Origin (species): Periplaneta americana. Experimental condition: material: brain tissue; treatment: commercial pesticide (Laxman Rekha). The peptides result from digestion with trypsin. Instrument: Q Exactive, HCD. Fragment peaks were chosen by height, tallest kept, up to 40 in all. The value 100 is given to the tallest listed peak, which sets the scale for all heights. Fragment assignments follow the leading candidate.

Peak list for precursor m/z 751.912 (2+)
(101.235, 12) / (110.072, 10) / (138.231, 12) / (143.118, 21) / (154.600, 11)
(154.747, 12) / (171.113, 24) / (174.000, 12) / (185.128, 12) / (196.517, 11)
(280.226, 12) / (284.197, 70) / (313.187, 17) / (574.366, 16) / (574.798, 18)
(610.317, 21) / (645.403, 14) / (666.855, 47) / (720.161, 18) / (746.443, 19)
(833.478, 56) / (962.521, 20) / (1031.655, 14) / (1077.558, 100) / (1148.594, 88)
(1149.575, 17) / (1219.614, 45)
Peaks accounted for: 574.366 [y5] | 645.403 [y6 +A] | 746.443 [y7 +T] | 833.478 [y8 +S] | 962.521 [y9 +E] | 1077.558 [y10 +D] | 1148.594 [y11 +A] | 574.798 [y11++] | 1219.614 [y12 +A] | 610.317 [y12++] | 666.855 [y13++ +L] | 171.113 [b2 +GI] | 284.197 [b3 +L] | 143.118 [a2] | 185.128 [internal LA]
ID: GILAADESTATIGKR - 99%
Chemical formula: C63H111N19O23
Theoretical neutral mass: 1501.8100 Da
Explained intensity: 78%
Cleavages seen: 9 of 14
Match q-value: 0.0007
Observed mass: 1501.809 Da